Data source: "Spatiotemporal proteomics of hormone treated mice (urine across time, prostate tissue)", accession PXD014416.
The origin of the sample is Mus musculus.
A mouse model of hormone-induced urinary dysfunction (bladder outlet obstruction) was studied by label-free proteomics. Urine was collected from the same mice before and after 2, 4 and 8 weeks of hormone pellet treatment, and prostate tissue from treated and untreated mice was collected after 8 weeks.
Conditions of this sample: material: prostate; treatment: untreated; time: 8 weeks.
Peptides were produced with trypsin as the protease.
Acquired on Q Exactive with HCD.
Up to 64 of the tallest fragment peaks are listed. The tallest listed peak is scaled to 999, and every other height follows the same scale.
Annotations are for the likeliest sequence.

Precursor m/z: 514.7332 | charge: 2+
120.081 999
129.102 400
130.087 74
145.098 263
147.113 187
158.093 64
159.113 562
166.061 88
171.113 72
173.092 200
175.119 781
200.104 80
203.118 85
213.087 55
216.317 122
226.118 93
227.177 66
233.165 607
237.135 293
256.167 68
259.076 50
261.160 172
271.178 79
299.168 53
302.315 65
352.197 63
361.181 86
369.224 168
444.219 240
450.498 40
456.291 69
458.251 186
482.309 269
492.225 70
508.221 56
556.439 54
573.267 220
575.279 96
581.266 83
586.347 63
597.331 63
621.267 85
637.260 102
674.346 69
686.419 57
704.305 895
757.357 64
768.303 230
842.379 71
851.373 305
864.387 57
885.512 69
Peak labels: immonium F = 120.08 | y1-NH3 = 158.09 | y1 = 175.12 | a2 = 233.17 | b2 = 261.16 | y3 = 361.18 | y4 = 492.23 | y5 = 621.27 | y6-CH4SO = 704.31 | y6 = 768.30 | y7-CH4SO = 851.37
Best match: LFM(+15.99)EMADR
Confidence in the match: toss-up
Lower-ranked matches: LFMEM(+15.99)ADR - long shot
The fragments leave the site open.
Organism: Mus musculus